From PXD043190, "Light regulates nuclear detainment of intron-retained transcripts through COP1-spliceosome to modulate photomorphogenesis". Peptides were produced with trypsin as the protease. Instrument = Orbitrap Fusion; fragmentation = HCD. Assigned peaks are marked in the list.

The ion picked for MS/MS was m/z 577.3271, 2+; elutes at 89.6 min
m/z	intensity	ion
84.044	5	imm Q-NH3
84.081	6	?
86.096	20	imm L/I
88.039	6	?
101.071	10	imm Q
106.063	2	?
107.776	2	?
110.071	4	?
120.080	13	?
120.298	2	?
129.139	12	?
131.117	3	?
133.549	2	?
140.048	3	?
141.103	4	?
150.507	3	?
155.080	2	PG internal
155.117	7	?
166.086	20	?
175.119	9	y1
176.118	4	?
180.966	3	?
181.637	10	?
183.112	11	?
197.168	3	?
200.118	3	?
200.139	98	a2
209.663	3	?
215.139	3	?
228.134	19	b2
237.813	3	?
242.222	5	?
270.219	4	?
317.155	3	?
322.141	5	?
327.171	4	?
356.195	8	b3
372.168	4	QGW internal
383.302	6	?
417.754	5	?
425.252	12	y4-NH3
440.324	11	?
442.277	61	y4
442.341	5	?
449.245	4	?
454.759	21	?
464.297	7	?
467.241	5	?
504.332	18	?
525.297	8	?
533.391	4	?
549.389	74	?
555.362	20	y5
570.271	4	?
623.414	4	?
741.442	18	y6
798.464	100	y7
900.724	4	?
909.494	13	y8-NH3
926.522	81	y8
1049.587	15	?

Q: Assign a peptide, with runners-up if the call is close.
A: NIQGWLPGLR (confidence 0.99)

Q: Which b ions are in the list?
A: b2 and b3.

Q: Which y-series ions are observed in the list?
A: y1, y4, y5, y6, y7 and y8.